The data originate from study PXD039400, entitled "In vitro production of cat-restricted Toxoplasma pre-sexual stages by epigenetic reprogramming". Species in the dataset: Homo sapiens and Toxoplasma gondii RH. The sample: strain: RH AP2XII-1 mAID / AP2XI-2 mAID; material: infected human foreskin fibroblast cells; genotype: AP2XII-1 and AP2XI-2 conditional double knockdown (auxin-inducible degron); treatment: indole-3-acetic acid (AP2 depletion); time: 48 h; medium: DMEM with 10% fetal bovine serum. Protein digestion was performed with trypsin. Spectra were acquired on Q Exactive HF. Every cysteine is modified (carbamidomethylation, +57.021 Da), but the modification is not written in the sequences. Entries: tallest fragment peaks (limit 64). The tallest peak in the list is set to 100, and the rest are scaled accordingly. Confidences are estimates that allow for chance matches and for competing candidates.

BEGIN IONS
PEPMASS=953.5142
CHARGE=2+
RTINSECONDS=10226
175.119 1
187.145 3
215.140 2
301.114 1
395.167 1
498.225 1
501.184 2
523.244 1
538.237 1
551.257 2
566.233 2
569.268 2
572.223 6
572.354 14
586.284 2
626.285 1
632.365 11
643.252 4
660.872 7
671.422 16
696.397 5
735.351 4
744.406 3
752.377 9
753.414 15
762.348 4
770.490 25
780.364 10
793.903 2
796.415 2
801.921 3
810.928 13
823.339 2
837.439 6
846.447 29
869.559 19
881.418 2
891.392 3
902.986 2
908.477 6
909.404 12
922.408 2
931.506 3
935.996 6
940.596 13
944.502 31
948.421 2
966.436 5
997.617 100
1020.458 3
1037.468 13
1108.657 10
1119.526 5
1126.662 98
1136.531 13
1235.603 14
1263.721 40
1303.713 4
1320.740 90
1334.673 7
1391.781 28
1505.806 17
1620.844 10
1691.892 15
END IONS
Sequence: TIADNAGHEGAVVVGNLLR
Estimated probability: 99%
Other candidates: none in contention
Chemical formula: C81H136N26O27
Share of listed intensity explained: 90%
Cleavages seen: 15 of 18
Organism: Toxoplasma gondii
Measured neutral mass: 1905.014 Da
Assignments:
y1 +R: 175.119
y5: 572.354
y6 +V: 671.422
y7 +V: 770.490
y8 +V: 869.559
y9 +A: 940.596
y10 +G: 997.617
y11 +E: 1126.662
y12 +H: 1263.721
y12++: 632.365
y13 +G: 1320.740
y13++: 660.872
y14 +A: 1391.781
y14++: 696.397
y15++ +N: 753.414
y16 +D: 1620.844
y16++: 810.928
y17 +A: 1691.892
y17++: 846.447
y18++ +I: 902.986
b2 +TI: 215.140
b6: 586.284
b8 +GH: 780.364
b9 +E: 909.404
b10 +G: 966.436
b11 +A: 1037.468
b12 +V: 1136.531
b13 +V: 1235.603
b14 +V: 1334.673
y11-H2O: 1108.657
y13-NH3: 1303.713
y15-H2O++: 744.406
y16-H2O++: 801.921
y17-H2O++: 837.439
b5-NH3: 498.225
b7-NH3: 626.285
b8-H2O: 762.348
b9-H2O: 891.392
b10-H2O: 948.421
a2: 187.145
a9: 881.418
prec-H2O++: 944.502
int(ADN): 301.114
int(AGHE): 395.167